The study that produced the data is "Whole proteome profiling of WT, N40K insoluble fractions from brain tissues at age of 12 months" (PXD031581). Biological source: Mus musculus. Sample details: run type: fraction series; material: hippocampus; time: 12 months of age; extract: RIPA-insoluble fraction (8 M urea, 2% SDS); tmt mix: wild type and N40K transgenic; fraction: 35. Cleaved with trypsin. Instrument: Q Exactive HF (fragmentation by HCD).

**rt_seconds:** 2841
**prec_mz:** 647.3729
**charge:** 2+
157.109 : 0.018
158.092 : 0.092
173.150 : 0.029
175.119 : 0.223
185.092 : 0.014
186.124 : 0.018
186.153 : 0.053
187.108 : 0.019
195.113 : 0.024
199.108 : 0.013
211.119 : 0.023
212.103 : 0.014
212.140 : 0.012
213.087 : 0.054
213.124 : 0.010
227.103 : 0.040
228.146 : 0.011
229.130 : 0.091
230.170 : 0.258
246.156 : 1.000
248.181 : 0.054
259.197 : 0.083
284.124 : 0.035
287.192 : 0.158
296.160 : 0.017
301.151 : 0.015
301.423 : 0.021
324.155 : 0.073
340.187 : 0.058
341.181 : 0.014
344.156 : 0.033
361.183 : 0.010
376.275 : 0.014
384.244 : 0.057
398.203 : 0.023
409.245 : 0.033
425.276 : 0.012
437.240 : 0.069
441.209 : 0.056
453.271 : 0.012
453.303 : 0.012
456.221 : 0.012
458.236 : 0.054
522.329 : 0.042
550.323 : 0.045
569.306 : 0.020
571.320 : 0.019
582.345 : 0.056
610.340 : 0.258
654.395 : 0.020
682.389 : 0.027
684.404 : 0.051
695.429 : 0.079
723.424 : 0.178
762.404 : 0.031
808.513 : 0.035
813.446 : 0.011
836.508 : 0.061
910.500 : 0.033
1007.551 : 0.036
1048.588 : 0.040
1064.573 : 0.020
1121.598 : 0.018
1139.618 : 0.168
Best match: (tmt)-GPPELLPDAR (very high, 99%)
Precursor error: +1.6 ppm | Intensity explained: 82% | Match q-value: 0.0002 | From protein: Rho guanine nucleotide exchange factor 33 (Arhgef33, Q8BW86) | Residues: 605-614 | Taxon: Mus musculus | Measured neutral mass: 1292.731 Da | Stretches of unproven order: none
Peak annotations: 175.119 y1, 246.156 y2, 361.183 y3, 458.236 y4, 571.320 y5, 684.404 y6, 813.446 y7, 910.500 y8, 1007.551 y9, 287.192 b1, 384.244 b2, 610.340 b4, 723.424 b5, 836.508 b6, 1048.588 b8, 157.109 y1-18, 158.092 y1-17, 228.146 y2-18, 229.130 y2-17, 344.156 y3-17, 441.209 y4-17, 259.197 a1, 453.303 a3, 582.345 a4, 695.429 a5, 808.513 a6, 185.092 internal PD-28, 195.113 internal PP, 199.108 internal PE-28, 213.087 internal PD, 227.103 internal PE, 284.124 internal PDA, 324.155 internal PPE, 340.187 internal PEL, 437.240 internal PPEL, 453.271 internal PELL, 550.323 internal PPELL, 230.170 intact tag